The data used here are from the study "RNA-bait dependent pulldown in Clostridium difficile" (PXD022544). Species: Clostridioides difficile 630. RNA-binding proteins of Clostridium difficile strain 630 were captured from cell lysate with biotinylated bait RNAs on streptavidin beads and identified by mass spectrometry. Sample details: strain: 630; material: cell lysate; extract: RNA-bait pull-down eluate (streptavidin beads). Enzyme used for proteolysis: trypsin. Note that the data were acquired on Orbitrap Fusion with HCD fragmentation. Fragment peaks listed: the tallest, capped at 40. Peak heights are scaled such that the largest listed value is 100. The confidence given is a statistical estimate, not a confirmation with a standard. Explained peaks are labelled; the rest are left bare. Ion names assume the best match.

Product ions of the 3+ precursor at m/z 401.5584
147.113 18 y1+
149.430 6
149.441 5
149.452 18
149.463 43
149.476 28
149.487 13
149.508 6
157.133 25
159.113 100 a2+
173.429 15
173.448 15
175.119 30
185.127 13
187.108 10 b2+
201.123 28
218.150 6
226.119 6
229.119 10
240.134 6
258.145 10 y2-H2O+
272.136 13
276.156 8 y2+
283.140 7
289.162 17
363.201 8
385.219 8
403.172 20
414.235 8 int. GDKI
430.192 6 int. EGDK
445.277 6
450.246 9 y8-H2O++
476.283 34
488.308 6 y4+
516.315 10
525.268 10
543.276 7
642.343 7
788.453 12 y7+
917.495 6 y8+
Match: SVVEGDKIVEK
Confidence: high, 99%
Runners-up: none
Mods: none
Calculated monoisotopic mass: 1201.6554 Da
Intensity explained: 31%